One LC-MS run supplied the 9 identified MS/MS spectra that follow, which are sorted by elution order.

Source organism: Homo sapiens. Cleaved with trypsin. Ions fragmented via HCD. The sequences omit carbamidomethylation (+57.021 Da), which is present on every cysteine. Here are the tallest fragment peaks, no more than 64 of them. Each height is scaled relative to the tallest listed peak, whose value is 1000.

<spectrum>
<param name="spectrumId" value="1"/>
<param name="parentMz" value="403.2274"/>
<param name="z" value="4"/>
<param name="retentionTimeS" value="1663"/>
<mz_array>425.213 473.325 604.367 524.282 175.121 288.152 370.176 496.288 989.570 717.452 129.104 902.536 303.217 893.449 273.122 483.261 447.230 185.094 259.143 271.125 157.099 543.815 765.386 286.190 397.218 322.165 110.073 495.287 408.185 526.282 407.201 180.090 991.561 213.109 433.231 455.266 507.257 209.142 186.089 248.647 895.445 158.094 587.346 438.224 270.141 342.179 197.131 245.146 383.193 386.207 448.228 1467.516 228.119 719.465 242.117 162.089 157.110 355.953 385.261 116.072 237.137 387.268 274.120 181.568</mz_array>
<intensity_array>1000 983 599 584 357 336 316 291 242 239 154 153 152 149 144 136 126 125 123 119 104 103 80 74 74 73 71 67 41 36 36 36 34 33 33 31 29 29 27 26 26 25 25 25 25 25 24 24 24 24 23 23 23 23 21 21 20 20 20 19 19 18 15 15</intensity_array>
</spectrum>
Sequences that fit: {"MRHVPSGQIMAVKR": "near certain"}
Calculated monoisotopic mass: 1608.8705 Da
Residues whose order the peaks leave open: M1-R2, A11-V12
Peaks accounted for: 110.073 imm. H, 157.099 internal PS-28, 157.110 y1-18, 158.094 y1-17, 175.121 y1, 185.094 internal PS, 186.089 internal GQ, 197.131 internal VP, 209.142 internal HV-28, 213.109 b3^2, 237.137 internal HV, 242.117 internal PSG, 270.141 b2-18, 271.125 b2-17, 273.122 internal SGQ, 286.190 y2-17, 288.152 b2, 303.217 y2, 370.176 internal PSGQ, 385.261 y3-17, 386.207 internal SGQI, 397.218 a3, 407.201 b3-18, 408.185 b3-17, 425.213 b3, 438.224 b8-18^2, 447.230 b8^2, 473.325 y4, 483.261 internal PSGQI, 495.287 y9^2, 496.288 a4, 507.257 b4-17, 524.282 b4, 543.815 y10^2, 604.367 y5, 717.452 y6, 765.386 b7, 893.449 b8, 902.536 y8, 989.570 y9

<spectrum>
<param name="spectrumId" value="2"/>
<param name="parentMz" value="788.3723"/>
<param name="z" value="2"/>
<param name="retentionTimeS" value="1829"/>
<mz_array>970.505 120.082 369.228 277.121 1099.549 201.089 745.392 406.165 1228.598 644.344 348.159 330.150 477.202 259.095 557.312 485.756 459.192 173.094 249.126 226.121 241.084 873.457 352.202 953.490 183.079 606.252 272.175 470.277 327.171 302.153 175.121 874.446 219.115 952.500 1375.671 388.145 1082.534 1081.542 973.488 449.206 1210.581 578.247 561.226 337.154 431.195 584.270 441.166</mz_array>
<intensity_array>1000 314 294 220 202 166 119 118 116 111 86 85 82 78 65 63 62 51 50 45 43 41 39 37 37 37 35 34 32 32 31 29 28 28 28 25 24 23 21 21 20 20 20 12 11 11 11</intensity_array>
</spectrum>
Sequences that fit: {"EAFEQ[+0.9840]PQTSSTPPR": "near certain"}
Calculated monoisotopic mass: 1574.7213 Da
Residues whose order the peaks leave open: E1-A2
Peaks accounted for: 120.082 imm. F, 173.094 a2, 175.121 y1, 183.079 b2-18, 201.089 b2, 219.115 internal AF, 226.121 internal PQ, 241.084 internal EQ[+0.9840]-18, 249.126 internal FE-28, 259.095 internal EQ[+0.9840], 272.175 y2, 277.121 internal FE, 327.171 internal PQT, 330.150 b3-18, 348.159 b3, 352.202 y3-17, 369.228 y3, 406.165 internal FEQ[+0.9840], 449.206 a4, 459.192 b4-18, 470.277 y4, 477.202 b4, 485.756 y9^2, 557.312 y5, 578.247 a5, 606.252 b5, 644.344 y6, 745.392 y7, 873.457 y8, 952.500 y9-18, 970.505 y9, 1081.542 y10-18, 1099.549 y10, 1210.581 y11-18, 1228.598 y11, 1375.671 y12

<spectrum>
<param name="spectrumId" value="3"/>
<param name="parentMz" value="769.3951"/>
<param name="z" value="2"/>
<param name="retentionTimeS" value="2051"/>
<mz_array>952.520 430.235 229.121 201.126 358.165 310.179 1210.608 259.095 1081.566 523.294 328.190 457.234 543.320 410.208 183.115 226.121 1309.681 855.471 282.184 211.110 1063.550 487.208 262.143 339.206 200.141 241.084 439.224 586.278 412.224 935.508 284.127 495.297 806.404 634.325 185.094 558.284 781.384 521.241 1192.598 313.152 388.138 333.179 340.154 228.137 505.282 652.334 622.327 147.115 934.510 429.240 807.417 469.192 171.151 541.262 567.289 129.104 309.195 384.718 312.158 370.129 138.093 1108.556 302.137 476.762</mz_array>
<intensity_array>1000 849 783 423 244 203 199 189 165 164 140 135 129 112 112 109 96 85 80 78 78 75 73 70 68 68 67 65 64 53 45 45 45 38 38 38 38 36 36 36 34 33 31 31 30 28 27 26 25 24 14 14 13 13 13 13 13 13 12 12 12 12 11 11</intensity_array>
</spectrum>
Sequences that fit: {"Q[+0.9840]VVEEPSPQLPADK": "near certain"}
Calculated monoisotopic mass: 1536.7672 Da
Residues whose order the peaks leave open: Q1-V2, P8-Q9
Peaks accounted for: 129.104 y1-18, 147.115 y1, 185.094 internal PS, 201.126 a2, 211.110 b2-18, 226.121 internal PQ, 229.121 b2, 241.084 internal EE-18, 259.095 internal EE, 262.143 y2, 282.184 internal LPA, 284.127 internal PAD, 310.179 b3-18, 313.152 internal SPQ, 328.190 b3, 333.179 y3, 339.206 internal PQL, 340.154 internal VEE-18, 358.165 internal VEE, 384.718 y7^2, 410.208 internal PSPQ, 412.224 y4-18, 429.240 a4, 430.235 y4, 439.224 b4-18, 457.234 b4, 476.762 y9^2, 523.294 internal PSPQL, 543.320 y5, 558.284 a5, 586.278 b5, 622.327 internal PQLPAD, 855.471 y8, 934.510 y9-18, 952.520 y9, 1063.550 y10-18, 1081.566 y10, 1108.556 b10, 1192.598 y11-18, 1210.608 y11, 1309.681 y12

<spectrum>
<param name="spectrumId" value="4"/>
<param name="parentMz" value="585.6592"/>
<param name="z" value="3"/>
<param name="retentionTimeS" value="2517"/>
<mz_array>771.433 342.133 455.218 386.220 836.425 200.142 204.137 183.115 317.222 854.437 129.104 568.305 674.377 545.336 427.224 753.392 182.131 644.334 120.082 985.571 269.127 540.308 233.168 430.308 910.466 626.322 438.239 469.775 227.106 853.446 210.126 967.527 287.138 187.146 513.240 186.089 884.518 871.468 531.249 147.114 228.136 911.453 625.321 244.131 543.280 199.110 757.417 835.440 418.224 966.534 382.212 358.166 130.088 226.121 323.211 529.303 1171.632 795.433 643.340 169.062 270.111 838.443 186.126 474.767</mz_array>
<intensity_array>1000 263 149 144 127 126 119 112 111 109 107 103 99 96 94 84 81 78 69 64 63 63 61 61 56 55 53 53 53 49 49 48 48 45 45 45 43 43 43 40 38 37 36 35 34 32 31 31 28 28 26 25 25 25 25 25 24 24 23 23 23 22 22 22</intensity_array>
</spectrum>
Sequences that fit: {"QVIDKGQ[+0.9840]TIPEDILGK": "near certain"}
Calculated monoisotopic mass: 1753.9462 Da
Residues whose order the peaks leave open: Q1-V2, I3-K5, G6-Q7
Peaks accounted for: 129.104 y1-18, 130.088 y1-17, 147.114 y1, 186.126 y2-18, 199.110 internal PE-28, 200.142 a2, 204.137 y2, 210.126 b2-18, 227.106 internal PE, 228.136 b2, 244.131 internal DK, 317.222 y3, 323.211 b3-18, 342.133 internal PED, 358.166 internal EDI, 386.220 y7^2, 427.224 b8-18^2, 430.308 y4, 438.239 b4-18, 455.218 internal IPED, 545.336 y5, 568.305 internal PEDIL, 674.377 y6, 753.392 b7-17, 771.433 y7, 853.446 b8-18, 854.437 b8-17, 871.468 b8, 884.518 y8, 966.534 b9-18, 967.527 b9-17, 985.571 y9, 1171.632 y11

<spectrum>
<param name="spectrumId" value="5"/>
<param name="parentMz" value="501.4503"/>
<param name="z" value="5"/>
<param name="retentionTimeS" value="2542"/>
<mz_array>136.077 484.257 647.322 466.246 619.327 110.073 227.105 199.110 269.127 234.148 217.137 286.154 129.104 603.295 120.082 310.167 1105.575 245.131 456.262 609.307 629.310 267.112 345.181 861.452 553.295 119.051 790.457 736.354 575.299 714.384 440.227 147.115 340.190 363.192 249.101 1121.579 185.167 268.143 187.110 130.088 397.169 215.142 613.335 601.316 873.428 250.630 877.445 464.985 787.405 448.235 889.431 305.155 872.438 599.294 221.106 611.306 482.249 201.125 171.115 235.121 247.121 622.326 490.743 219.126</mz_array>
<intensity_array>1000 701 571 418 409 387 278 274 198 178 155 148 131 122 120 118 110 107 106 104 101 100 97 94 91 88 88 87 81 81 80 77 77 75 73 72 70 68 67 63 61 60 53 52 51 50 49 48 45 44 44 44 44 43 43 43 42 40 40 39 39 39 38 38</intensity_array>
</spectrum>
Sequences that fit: {"ERPTYPELM[+15.9949]QHPFFTLHESK": "near certain"}
Calculated monoisotopic mass: 2502.2002 Da
Residues whose order the peaks leave open: E1-R2, P3-T4, P6-E7, L8-H11, P12-F13
Peaks accounted for: 110.073 imm. H, 120.082 imm. F, 129.104 y1-18, 130.088 y1-17, 136.077 imm. Y, 147.115 y1, 171.115 internal PT-28, 199.110 internal PT, 215.142 internal TL, 217.137 internal PF-28, 227.105 internal PE, 234.148 y2, 235.121 internal HP, 245.131 internal PF, 249.101 internal HE-18, 250.630 y4^2, 267.112 internal HE, 268.143 b2-18, 269.127 b2-17, 286.154 b2, 340.190 internal PEL, 345.181 y3-18, 363.192 y3, 456.262 a4, 466.246 b4-18, 484.257 b4, 553.295 y9^2, 613.335 y5, 619.327 a5, 629.310 b5-18, 647.322 b5, 714.384 y6, 861.452 y7, 873.428 b7, 1105.575 y9

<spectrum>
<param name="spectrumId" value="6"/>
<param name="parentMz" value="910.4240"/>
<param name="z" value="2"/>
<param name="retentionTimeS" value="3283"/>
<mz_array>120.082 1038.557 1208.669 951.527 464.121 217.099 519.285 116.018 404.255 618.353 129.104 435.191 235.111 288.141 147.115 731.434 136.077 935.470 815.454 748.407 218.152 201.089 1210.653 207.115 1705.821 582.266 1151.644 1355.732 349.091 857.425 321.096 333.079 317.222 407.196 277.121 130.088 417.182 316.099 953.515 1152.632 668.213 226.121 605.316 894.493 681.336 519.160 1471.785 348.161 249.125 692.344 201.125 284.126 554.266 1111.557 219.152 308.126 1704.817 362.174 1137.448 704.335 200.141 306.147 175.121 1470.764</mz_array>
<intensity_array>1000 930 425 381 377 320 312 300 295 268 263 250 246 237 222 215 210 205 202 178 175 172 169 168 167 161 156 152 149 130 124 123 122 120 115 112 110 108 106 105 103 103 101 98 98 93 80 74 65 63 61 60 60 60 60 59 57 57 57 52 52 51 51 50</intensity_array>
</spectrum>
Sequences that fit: {"[+42.0106]-M[+15.9949]CDFGISGYLVDSVAK": "near certain"}
Calculated monoisotopic mass: 1818.8168 Da
Residues whose order the peaks leave open: M1-C2
Peaks accounted for: 120.082 imm. F, 129.104 y1-18, 130.088 y1-17, 136.077 imm. Y, 147.115 y1, 200.141 y2-18, 201.125 y2-17, 218.152 y2, 219.152 y2 M+1, 308.126 internal SGY, 317.222 y3, 404.255 y4, 519.285 y5, 618.353 y6, 731.434 y7, 894.493 y8, 951.527 y9, 1038.557 y10, 1151.644 y11, 1208.669 y12, 1355.732 y13, 1470.764 y14

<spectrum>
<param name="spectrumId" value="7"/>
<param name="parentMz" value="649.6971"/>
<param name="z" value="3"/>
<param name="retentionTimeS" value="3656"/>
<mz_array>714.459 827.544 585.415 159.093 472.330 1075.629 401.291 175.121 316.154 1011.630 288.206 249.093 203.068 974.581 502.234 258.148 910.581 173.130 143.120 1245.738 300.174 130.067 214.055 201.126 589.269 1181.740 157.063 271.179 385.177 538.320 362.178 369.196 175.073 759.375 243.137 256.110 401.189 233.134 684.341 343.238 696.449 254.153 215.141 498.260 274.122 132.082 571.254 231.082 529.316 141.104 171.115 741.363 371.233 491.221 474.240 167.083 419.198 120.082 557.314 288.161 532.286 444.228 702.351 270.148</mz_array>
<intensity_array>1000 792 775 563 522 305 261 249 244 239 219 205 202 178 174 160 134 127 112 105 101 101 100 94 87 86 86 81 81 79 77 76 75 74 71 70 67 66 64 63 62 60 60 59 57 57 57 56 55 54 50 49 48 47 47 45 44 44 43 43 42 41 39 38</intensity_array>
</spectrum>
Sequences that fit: {"SDIWSLGITM[+15.9949]IELAILR": "near certain"}
Calculated monoisotopic mass: 1946.0547 Da
Residues whose order the peaks leave open: S1-D2
Peaks accounted for: 143.120 internal LG-28, 159.093 imm. W, 171.115 internal LG, 173.130 internal SL-28, 175.073 a2, 175.121 y1, 201.126 internal SL, 203.068 b2, 215.141 internal IT, 231.082 internal TM[+15.9949]-18, 243.137 internal IE, 249.093 internal TM[+15.9949], 256.110 internal WS-18, 258.148 internal SLG, 271.179 y2-17, 274.122 internal WS, 288.161 a3, 288.206 y2, 300.174 internal IW, 316.154 b3, 362.178 internal ITM[+15.9949], 371.233 internal SLGI, 401.291 y3, 419.198 internal GITM[+15.9949], 444.228 internal WSLG, 472.330 y4, 474.240 a4, 491.221 internal TM[+15.9949]IE, 502.234 b4, 529.316 y9-18^2, 538.320 y9^2, 571.254 b5-18, 585.415 y5, 589.269 b5, 684.341 b6-18, 696.449 y6-18, 702.351 b6, 714.459 y6, 741.363 b7-18, 759.375 b7, 827.544 y7, 910.581 y8-64, 974.581 y8, 1011.630 y9-64, 1075.629 y9, 1181.740 y11-64, 1245.738 y11

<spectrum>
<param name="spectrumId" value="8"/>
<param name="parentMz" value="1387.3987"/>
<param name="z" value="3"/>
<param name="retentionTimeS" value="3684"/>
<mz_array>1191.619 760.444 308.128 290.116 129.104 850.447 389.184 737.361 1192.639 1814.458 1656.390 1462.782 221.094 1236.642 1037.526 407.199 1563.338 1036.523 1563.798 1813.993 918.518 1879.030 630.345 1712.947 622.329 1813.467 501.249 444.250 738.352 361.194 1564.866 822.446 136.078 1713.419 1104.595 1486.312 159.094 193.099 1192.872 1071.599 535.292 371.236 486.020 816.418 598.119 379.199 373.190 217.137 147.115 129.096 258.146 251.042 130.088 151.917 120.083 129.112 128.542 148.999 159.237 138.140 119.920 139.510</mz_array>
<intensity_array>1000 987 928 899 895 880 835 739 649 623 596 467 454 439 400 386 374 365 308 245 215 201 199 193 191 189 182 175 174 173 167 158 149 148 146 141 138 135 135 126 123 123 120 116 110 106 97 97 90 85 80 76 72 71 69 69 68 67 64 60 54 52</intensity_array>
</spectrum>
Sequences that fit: {"GYSVKSDIWSLGITMIELAILRFPYDSWGTPFQQLK": "very likely"}
Calculated monoisotopic mass: 4159.1493 Da
Residues whose order the peaks leave open: G1-Y2, S10-L11, G12-D26, G29-T30, P31-L35
Peaks accounted for: 120.083 imm. F, 129.104 y1-18, 130.088 y1-17, 136.078 imm. Y, 147.115 y1, 159.094 imm. W, 193.099 a2, 221.094 b2, 258.146 internal SLG, 290.116 b3-18, 308.128 b3, 371.236 y3-17, 373.190 internal PFQ, 389.184 b4-18, 407.199 b4, 444.250 internal KSDI, 501.249 internal PFQQ, 535.292 b5, 622.329 b6, 737.361 b7, 760.444 y6, 822.446 a8, 850.447 b8, 918.518 y8, 1036.523 b9, 1037.526 b9 M+1, 1104.595 y9, 1191.619 y10, 1236.642 b11, 1462.782 y25^2, 1813.467 y31^2, 1814.458 b32-17^2

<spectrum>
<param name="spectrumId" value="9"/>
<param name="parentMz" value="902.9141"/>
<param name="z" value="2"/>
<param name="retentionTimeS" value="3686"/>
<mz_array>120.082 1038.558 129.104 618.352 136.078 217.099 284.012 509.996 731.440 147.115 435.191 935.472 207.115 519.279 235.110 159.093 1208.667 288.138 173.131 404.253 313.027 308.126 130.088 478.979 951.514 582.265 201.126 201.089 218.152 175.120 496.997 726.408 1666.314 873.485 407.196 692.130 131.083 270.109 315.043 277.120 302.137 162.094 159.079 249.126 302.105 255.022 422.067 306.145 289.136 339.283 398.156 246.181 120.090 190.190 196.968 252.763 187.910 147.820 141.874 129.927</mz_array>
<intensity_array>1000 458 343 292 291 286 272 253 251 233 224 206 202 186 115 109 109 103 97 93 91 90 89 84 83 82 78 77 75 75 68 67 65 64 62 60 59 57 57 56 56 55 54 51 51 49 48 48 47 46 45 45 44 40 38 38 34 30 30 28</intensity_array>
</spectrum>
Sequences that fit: {"[+43.0058]-MCDFGISGYLVDSVAK": "very likely"}
Calculated monoisotopic mass: 1803.8172 Da
Residues whose order the peaks leave open: M1-F4, G5-I6, G8-Y9, S13-V14
Peaks accounted for: 120.082 imm. F, 129.104 y1-18, 130.088 y1-17, 136.078 imm. Y, 147.115 y1, 201.126 y2-17, 218.152 y2, 302.137 internal VDS, 308.126 internal SGY, 404.253 y4, 519.279 y5, 618.352 y6, 731.440 y7, 951.514 y9, 1038.558 y10, 1208.667 y12